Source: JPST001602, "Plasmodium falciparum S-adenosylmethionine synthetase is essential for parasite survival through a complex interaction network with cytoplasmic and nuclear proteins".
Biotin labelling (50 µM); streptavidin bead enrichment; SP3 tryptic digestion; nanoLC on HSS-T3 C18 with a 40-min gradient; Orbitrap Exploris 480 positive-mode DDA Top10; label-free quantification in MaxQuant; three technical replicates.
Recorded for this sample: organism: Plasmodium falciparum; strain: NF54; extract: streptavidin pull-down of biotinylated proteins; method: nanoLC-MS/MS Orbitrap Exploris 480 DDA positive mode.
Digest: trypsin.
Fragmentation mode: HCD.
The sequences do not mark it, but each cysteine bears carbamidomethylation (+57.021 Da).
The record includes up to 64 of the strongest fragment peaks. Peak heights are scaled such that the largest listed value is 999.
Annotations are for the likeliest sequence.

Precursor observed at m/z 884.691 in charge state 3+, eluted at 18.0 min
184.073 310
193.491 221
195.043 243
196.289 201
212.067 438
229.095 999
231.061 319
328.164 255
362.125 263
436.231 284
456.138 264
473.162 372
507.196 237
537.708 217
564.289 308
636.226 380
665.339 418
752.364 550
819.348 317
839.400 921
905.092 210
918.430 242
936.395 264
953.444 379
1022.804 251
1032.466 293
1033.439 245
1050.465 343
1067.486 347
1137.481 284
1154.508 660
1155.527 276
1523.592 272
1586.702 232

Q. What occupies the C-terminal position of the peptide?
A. It is arginine (R).

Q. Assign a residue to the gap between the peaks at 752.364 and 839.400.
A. With a residue mass of 87.032, serine (S) matches the gap of 87.036.

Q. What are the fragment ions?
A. y3 +NFR = 436.231; y4 +Q = 564.289; y5 +T = 665.339; y6 +S = 752.364; y7 +S = 839.400; y8 +N = 953.444; y9 +N = 1067.486; y10 +S = 1154.508; b2 +DD = 231.061; b4 +NQ = 473.162; b5 +Y = 636.226; y9-NH3 = 1050.465; b4-NH3 = 456.138; internal NN = 229.095

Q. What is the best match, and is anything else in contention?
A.
  DDNQYNQNNDNYSNNSSTQNFR (99%)

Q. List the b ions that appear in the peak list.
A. b2, b4 and b5.

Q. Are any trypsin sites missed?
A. There are none.

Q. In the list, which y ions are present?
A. y3, y4, y5, y6, y7, y8, y9 and y10.